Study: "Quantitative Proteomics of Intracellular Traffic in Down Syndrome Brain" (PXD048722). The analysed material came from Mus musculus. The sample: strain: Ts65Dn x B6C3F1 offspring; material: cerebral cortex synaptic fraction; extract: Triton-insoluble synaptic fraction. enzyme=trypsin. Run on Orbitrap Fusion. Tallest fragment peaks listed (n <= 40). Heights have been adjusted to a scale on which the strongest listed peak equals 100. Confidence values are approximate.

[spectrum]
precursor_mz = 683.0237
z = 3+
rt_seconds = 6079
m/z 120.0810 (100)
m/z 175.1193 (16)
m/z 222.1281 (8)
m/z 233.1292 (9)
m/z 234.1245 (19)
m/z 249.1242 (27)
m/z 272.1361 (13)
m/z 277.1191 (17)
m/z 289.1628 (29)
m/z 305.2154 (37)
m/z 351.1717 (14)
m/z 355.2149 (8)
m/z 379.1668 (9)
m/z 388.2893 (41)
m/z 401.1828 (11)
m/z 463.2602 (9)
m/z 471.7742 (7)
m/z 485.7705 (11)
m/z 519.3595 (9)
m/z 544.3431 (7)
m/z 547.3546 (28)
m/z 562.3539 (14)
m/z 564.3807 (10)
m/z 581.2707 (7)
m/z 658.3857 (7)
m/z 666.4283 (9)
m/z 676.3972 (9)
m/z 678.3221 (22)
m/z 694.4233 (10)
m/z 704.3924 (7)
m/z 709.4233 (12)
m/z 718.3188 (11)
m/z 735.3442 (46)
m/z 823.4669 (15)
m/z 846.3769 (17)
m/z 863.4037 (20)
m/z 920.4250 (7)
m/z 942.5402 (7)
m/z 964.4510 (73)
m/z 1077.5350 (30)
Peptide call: FEK[TMTpro]NFITQGPYENR - near certain, 99%
Modifications: a TMTpro tag on K3; Theoretical neutral mass: 2046.0495 Da; Error: -0.1 ppm; Cleavages seen: 11 of 13; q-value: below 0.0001; Stretches of unproven order: F1-E2, Y11-E12
Peak labels: 120.08 = F immonium; 964.45 = y8; 735.34 = y6; 305.22 = whole tag; 1077.54 = y9; 289.16 = y2; 547.35 = internal K[TMTpro]N; 249.12 = a2; 678.32 = y5; 863.40 = y7; 846.38 = y7-NH3; 277.12 = b2; 175.12 = y1; 823.47 = b4; 562.35 = internal EK[TMTpro]; 272.14 = y2-NH3; 709.42 = b3; 718.32 = y6-NH3; 401.18 = y3-NH3; 485.77 = b5(2+); 694.42 = internal K[TMTpro]NF; 676.40 = internal EK[TMTpro]N; 519.36 = internal K[TMTpro]N-CO; 355.21 = b3(2+); 581.27 = y4; 544.34 = internal EK[TMTpro]-H2O; 658.39 = internal EK[TMTpro]N-H2O